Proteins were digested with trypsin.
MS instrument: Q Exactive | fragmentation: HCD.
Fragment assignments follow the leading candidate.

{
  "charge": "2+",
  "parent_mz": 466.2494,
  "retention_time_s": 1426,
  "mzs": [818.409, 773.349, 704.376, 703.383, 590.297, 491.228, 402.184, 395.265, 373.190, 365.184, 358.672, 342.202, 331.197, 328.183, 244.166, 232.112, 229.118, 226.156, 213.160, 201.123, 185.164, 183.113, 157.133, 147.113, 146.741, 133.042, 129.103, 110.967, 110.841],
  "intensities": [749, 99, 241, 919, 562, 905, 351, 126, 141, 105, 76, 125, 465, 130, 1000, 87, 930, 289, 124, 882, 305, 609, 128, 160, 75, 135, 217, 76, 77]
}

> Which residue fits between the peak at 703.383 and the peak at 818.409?
A residue mass of 115.027, that of aspartate (D), matches the observed gap of 115.026.

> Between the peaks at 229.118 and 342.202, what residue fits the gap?
The gap comes to 113.084. The residue that fits is leucine or isoleucine (L/I), residue mass 113.084.

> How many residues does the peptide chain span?
Number of residues: 8.

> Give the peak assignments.
147.113 y1 +K
244.166 y2 +P
331.197 y3 +S
491.228 y4 +C(+57.02)
590.297 y5 +V
703.383 y6 +L
818.409 y7 +D
229.118 b2 +LD
342.202 b3 +L
129.103 y1-H2O
226.156 y2-H2O
201.123 a2
185.164 LV-CO internal
213.160 LV internal
373.190 LVC(+57.02) internal
133.042 imm C(cam)

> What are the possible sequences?
LDLVC(+57.02)SPK
Reliability: 0.99

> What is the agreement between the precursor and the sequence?
The theoretical value, m/z 466.2495, yields a relative error of -0.2 ppm.

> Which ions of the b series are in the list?
b2 and b3.

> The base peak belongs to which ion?
Ion: y2. m/z: 244.166. Corresponds to the last 2 residues (PK), charge 1+.

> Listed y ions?
y1, y2, y3, y4, y5, y6 and y7.